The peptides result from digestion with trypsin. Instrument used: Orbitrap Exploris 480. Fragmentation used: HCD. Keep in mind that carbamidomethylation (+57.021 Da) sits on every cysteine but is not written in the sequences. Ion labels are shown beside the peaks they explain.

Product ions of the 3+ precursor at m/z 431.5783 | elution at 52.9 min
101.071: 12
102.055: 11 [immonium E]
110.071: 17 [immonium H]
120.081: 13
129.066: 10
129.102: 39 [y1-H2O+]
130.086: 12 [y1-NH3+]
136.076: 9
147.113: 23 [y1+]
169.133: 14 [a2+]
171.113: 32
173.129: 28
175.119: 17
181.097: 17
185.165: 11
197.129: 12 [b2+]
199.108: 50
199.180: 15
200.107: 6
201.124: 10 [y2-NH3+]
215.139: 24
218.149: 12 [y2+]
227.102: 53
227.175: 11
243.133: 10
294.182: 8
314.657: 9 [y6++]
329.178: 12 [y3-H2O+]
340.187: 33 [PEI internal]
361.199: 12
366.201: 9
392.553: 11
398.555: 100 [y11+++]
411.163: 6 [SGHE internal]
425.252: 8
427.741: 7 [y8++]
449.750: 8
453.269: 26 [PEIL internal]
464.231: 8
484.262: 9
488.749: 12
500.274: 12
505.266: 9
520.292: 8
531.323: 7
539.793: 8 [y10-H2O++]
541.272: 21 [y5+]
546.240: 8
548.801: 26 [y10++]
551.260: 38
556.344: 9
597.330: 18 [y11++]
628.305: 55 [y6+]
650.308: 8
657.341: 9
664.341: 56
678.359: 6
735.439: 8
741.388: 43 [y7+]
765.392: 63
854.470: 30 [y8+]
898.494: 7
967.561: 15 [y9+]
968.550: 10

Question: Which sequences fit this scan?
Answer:
  VPEILLSGHEAK - 0.99